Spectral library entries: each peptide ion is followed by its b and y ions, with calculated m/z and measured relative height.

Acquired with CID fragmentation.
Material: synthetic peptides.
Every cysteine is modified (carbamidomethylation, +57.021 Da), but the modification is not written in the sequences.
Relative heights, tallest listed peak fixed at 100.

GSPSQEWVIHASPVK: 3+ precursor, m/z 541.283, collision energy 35
638.362	8	y6
647.351	8	y11²⁺
690.867	12	y12²⁺
739.394	100	y13²⁺

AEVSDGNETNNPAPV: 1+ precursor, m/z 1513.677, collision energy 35
497.272	3	y5
611.315	4	y6
712.362	7	y7
802.321	6	b8
841.405	2	y8
955.448	3	y9
1012.469	13	y10
1017.412	12	b10
1127.496	4	y11
1131.455	58	b11
1214.528	10	y12
1228.508	7	b12
1299.545	100	b13
1313.597	5	y13
1396.598	4	b14
1442.639	1	y14

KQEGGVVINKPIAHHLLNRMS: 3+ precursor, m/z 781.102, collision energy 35
257.161	2	b2
386.203	3	b3
393.191	2	y3
435.734	6	y7²⁺
443.225	2	b4
500.246	3	b5
504.264	5	y8²⁺
507.234	6	y4
527.306	3	b10²⁺
539.782	5	y9²⁺
596.324	2	y10²⁺
599.315	8	b6
620.318	19	y5
632.375	3	b12²⁺
644.851	18	y11²⁺
667.893	4	b13²⁺
698.383	16	b7
708.898	11	y12²⁺
733.403	32	y6
736.423	22	b14²⁺
765.920	20	y13²⁺
804.952	10	b15²⁺
811.467	7	b8
822.462	25	y14²⁺
861.494	13	b16²⁺
870.461	28	y7
871.996	36	y15²⁺
918.036	7	b17²⁺
921.530	9	y16²⁺
925.510	11	b9
950.041	14	y17²⁺
975.058	4	b18²⁺
978.552	57	y18²⁺
1007.520	14	y8
1043.073	100	y19²⁺
1053.605	11	b10
1078.557	9	y9
1107.102	43	y20²⁺
1118.628	1	b20²⁺
1191.641	4	y10
1263.742	1	b12
1288.694	20	y11
1334.779	3	b13
1530.832	2	y13

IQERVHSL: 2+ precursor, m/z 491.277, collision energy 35
219.134	14	y2
242.150	9	b2
356.193	7	y3
371.193	7	b3
382.214	49	b6²⁺
425.730	100	b7²⁺
434.735	74	y7²⁺
455.261	5	y4
527.294	5	b4
611.362	9	y5
626.362	12	b5
740.405	26	y6
763.421	26	b6
850.453	5	b7
868.464	5	y7

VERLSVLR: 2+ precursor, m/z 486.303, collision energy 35
175.119	36	y1
229.118	13	b2
288.203	8	y2
293.171	5	b5²⁺
294.197	2	y5²⁺
342.706	5	b6²⁺
372.248	100	y6²⁺
385.219	19	b3
387.271	7	y3
399.248	2	b7²⁺
436.769	9	y7²⁺
474.303	25	y4
498.303	4	b4
585.336	5	b5
587.388	35	y5
684.404	26	b6
743.489	4	y6
797.488	50	b7